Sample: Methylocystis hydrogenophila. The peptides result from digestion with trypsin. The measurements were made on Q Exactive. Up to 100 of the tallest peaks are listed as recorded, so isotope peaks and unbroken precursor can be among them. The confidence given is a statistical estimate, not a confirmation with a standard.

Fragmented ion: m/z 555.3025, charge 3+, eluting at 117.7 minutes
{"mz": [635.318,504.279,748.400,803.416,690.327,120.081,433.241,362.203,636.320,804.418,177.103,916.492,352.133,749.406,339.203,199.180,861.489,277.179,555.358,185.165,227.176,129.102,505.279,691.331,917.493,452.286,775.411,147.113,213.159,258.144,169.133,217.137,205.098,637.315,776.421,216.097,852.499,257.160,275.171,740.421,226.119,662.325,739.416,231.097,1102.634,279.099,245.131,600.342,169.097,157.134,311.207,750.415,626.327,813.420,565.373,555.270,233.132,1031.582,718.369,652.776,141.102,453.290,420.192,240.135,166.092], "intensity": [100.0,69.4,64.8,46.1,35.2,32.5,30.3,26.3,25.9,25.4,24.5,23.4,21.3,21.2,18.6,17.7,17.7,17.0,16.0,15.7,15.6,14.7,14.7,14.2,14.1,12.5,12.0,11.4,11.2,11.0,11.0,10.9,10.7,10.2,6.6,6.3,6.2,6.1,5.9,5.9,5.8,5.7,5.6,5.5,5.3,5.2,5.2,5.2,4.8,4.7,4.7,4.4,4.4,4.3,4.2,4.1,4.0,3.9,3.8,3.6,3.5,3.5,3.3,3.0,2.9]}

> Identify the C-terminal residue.
Lysine, written K.

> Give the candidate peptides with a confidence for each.
GFM[Oxidation]LPAGLLLMAASQK (prob. 0.99)

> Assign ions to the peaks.
120.081 Imm-F; 129.102 y1-H2O+; 141.102 int. PA-CO; 147.113 y1+; 169.097 int. PA; 177.103 a2+; 199.180 int. LL-CO; 205.098 b2+; 216.097 int. SQ; 217.137 int. LM-CO; 226.119 int. PAG; 227.176 int. LL; 245.131 int. LM; 257.160 y2-H2O+; 258.144 y2-NH3+; 275.171 y2+; 339.203 int. LPAG; 352.133 b3+; 362.203 y3+; 433.241 y4+; 452.286 int. PAGLL; 453.290 int. PAGLL M+1; 504.279 y5+; 505.279 y5+ M+1; 565.373 int. PAGLLL; 600.342 y12++; 626.327 b7-CH4SO+; 635.318 y6+; 636.320 y6+ M+1; 690.327 b7+; 691.331 b7+ M+1; 739.416 b8-CH4SO+; 748.400 y7+; 749.406 y7+ M+1; 750.415 y7+ M+2; 803.416 b8+; 804.418 b8+ M+1; 852.499 b9-CH4SO+; 861.489 y8+; 916.492 b9+; 917.493 b9+ M+1; 1031.582 y10+; 1102.634 y11+

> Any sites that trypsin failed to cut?
Zero missed sites.

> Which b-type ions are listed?
b2, b3, b7, b8 and b9.